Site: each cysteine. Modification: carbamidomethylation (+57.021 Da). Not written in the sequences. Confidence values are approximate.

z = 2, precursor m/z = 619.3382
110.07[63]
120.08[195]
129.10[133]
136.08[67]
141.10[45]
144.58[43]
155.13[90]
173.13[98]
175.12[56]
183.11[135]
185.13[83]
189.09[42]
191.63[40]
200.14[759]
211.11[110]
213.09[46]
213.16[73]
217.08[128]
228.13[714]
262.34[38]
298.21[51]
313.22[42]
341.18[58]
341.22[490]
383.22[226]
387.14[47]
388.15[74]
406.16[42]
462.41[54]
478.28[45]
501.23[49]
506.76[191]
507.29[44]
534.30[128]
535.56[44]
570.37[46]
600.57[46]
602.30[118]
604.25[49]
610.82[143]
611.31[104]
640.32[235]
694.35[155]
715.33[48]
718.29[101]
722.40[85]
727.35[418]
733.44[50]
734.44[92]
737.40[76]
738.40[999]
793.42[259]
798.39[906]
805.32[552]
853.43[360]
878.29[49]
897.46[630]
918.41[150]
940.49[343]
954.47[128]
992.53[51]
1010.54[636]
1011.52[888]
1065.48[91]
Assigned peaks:
| m/z | ion |
|---|---|
| 155.13 | y1 |
| 200.14 | a2 |
| 211.11 | b2-NH3 |
| 213.16 | int(LV) |
| 228.13 | b2 |
| 313.22 | a3 |
| 341.22 | b3 |
| 387.14 | int(PEC) |
| 640.32 | y5 |
| 727.35 | y6 |
| 798.39 | y7 |
| 897.46 | y8 |
| 992.53 | y9-H2O |
| 1010.54 | y9 |
Best candidate: NILVASPECVK(+8.01), 0.99
Modified residues: a heavy SILAC label on K11
Error: -0.7 ppm
Share of listed intensity explained: 42%
Bonds covered: 6 of 10
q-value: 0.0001
Source protein: Protein-tyrosine kinase 2-beta (PTK2B, Q14289)
Precursor neutral mass: 1236.662 Da
Order taken from the database: N1-I2, P7-V10

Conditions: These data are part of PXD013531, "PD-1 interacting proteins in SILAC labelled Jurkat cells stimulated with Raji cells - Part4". The biological material was derived from Homo sapiens. The study identifies proteins that interact with PD-1 in Jurkat T cells expressing Twin-Strep-tagged PD-1 after contact with SILAC heavy-labelled Raji B cells, expressing or lacking PD-L1, that present the superantigen SEE. Cells were analysed before stimulation and after 2 min of stimulation, in three independent replicates. Experimental condition: strain: Jurkat T cells with heavy-labelled Raji B cells; material: PD-1-OST affinity-purified complexes from cell lysate; extract: Strep-Tactin affinity purification. The proteins underwent trypsin digestion. The mass spectrometer was Orbitrap Fusion Lumos. Peaks come from MaxQuant's processed lists, in which most multiply charged fragments are given as 1+.